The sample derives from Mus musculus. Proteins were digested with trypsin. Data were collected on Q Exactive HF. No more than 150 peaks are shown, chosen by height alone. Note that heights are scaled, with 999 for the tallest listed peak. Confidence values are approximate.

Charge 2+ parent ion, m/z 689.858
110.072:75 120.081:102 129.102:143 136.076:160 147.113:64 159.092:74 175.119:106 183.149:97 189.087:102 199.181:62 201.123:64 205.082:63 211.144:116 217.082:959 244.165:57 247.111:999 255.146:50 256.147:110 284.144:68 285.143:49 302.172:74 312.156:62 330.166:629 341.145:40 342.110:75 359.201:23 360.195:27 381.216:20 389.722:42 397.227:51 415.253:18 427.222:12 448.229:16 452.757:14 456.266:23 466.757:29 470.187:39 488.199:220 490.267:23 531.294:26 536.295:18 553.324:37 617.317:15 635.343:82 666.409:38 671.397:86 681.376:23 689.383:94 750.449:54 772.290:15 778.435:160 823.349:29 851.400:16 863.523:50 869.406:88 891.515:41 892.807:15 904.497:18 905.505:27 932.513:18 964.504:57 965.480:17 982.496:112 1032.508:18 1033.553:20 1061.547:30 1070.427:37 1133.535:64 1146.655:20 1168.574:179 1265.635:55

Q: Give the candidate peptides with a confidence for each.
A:
  LPWIRPQPGEGE, firm

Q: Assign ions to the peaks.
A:
ion	m/z
y2	205.08
y5	488.20
y8	869.41
y9	982.50
y10	1168.57
y11	1265.64
b2	211.14
b3	397.23
b5	666.41
b7	891.52
y5-H2O	470.19
y8-H2O	851.40
a2	183.15
a7	863.52
imm(W)	159.09

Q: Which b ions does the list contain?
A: b2, b3, b5 and b7.

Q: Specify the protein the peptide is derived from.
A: Acyl-coenzyme A thioesterase 11 (Acot11, Q8VHQ9), residues 336 to 347.

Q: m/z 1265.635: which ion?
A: The identity of the m/z 1265.635 peak is y11: the last 11 residues (PWIRPQPGEGE), charge 1+.

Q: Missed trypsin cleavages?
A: Count: 0.